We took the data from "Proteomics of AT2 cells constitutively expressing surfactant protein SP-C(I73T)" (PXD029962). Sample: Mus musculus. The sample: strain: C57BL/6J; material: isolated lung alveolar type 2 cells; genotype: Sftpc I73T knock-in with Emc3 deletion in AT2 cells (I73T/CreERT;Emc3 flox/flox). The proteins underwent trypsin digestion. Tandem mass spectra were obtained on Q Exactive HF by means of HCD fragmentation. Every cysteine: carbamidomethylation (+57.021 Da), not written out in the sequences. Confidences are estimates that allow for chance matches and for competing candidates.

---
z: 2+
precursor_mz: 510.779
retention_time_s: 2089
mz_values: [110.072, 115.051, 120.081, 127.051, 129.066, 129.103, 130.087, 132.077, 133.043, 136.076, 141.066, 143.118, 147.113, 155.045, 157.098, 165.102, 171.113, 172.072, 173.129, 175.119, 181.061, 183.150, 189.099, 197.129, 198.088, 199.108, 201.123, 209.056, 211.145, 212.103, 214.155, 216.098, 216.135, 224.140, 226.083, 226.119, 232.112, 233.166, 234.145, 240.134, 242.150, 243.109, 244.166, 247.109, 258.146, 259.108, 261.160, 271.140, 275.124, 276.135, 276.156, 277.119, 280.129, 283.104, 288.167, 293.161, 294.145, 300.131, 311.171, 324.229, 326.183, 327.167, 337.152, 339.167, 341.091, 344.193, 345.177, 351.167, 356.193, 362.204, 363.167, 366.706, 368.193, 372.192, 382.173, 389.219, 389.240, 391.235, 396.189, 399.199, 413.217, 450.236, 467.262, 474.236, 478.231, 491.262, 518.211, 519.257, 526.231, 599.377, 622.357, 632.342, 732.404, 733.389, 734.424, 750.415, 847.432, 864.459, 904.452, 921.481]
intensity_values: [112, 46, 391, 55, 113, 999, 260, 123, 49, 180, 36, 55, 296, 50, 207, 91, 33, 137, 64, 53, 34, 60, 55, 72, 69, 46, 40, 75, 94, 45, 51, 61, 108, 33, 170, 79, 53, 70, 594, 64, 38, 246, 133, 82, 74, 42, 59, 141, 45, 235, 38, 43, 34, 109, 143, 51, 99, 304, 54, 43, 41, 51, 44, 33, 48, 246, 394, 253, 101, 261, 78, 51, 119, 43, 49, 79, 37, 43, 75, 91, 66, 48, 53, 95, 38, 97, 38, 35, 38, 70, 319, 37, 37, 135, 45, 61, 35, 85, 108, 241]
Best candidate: VGNQIFQSK - 99%
Modifications: none; Elemental formula: C45H73N13O14; Calculated mass: 1019.5400 Da; Intensity explained: 62%; Protein match: Extended synaptotagmin-2 (Esyt2, Q3TZZ7); Organism: Mus musculus; Stretches of unproven order: I5-F6
Peak annotations:
mz,ion
120.081,F immonium
129.103,a2
130.087,y1-NH3
147.113,y1
157.098,b2
172.072,int. GN
198.088,int. QS-H2O
214.155,int. QI-CO
216.098,int. QS
216.135,y2-H2O
233.166,int. IF-CO
234.145,y2
242.150,int. QI
243.109,int. NQ
261.160,int. IF
271.140,b3
276.135,int. FQ
300.131,int. GNQ
344.193,y3-H2O
345.177,y3-NH3
356.193,int. NQI
362.204,y3
363.167,int. FQS
366.706,y6-H2O++
382.173,b4-NH3
389.219,int. QIF
399.199,b4
413.217,int. GNQI
491.262,y4-H2O
622.357,y5
732.404,y6-H2O
733.389,y6-NH3
750.415,y6
847.432,y7-NH3
864.459,y7
904.452,y8-NH3
921.481,y8